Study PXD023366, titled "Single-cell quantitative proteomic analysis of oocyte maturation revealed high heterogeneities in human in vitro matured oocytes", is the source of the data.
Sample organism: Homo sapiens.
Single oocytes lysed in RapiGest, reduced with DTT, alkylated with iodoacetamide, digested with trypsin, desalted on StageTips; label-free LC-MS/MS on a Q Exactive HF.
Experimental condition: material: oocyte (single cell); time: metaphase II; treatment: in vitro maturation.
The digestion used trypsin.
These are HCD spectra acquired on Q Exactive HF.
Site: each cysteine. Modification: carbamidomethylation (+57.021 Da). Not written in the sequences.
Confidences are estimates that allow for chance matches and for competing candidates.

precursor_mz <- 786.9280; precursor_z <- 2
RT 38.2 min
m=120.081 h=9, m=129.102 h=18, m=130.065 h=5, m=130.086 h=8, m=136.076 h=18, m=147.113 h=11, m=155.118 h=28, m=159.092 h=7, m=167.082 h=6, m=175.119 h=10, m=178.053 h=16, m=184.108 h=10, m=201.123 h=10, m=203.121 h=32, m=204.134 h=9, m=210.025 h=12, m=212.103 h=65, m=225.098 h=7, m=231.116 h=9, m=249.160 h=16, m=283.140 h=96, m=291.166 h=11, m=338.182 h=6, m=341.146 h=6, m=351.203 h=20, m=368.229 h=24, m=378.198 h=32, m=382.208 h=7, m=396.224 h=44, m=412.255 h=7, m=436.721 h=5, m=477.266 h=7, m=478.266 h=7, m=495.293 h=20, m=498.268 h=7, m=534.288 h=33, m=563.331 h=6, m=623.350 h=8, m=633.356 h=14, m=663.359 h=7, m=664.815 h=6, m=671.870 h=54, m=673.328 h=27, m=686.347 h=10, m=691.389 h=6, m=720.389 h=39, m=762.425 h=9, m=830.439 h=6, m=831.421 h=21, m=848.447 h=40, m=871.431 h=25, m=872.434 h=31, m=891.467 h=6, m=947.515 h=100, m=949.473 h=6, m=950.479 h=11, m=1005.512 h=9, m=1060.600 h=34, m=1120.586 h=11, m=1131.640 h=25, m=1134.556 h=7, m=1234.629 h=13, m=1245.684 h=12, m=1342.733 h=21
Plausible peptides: {"VMPNAIVQSVGVSSGK": 0.99}
Precursor error: +4.7 ppm | Share of listed intensity explained: 66% | Bonds covered: 14 of 15 | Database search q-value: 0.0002 | Measured neutral mass: 1571.841 Da | Order not fixed by the main ion series: V1-M2
Explained peaks:
* 947.52 = y10
* 283.14 = int PNA
* 212.10 = int PN
* 671.87 = y14^2
* 396.22 = int PNAI
* 848.45 = y9
* 720.39 = y8
* 1060.60 = y11
* 534.29 = y6
* 378.20 = y4
* 203.12 = a2
* 1131.64 = y12
* 1342.73 = y14
* 831.42 = y9-NH3
* 495.29 = int PNAIV
* 129.10 = y1-H2O
* 633.36 = y7
* 1245.68 = y13
* 291.17 = y3
* 147.11 = y1
* 184.11 = int PN-CO
* 231.12 = b2
* 204.13 = y2
* 130.09 = y1-NH3
* 623.35 = y13^2
* 663.36 = y14-NH3^2
* 477.27 = y5
* 412.26 = int AIVQ
* 830.44 = y9-H2O